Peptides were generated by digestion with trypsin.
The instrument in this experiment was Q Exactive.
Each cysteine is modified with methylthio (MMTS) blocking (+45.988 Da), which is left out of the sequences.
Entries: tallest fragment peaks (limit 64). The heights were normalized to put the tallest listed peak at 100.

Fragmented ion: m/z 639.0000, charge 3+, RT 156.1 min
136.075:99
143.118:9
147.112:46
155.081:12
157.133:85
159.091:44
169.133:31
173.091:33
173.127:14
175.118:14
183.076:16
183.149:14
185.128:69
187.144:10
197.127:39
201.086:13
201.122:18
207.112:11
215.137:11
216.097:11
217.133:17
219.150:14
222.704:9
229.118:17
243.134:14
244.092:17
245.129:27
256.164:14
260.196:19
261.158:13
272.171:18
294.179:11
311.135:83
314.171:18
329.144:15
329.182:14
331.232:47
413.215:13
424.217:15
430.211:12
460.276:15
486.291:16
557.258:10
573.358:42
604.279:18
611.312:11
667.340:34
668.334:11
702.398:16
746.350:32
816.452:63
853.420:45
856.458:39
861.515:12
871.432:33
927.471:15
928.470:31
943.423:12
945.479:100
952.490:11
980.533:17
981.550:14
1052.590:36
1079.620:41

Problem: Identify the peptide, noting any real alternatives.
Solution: {"EAQIKDWVENELEALK": "almost certain"}

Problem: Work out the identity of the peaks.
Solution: 945.479 -> y8 | 157.133 -> internal AL-CO | 311.135 -> b3-H2O | 185.128 -> internal AL | 816.452 -> y7 | 331.232 -> y3 | 147.112 -> y1 | 853.420 -> b7-H2O | 159.091 -> W immonium | 573.358 -> y5 | 667.340 -> b6-H2O | 173.091 -> a2 | 871.432 -> b7 | 928.470 -> y8-NH3 | 260.196 -> y2 | 201.122 -> internal VE-CO | 314.171 -> internal LEA | 244.092 -> internal EN | 229.118 -> internal VE | 183.076 -> b2-H2O | 702.398 -> y6 | 460.276 -> y4 | 927.471 -> y8-H2O | 329.144 -> b3 | 424.217 -> b4-H2O | 243.134 -> internal EL | 201.086 -> b2 | 952.490 -> b8-H2O | 215.137 -> internal EL-CO | 216.097 -> internal EN-CO

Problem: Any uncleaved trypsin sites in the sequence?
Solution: Uncut after K5; total 1.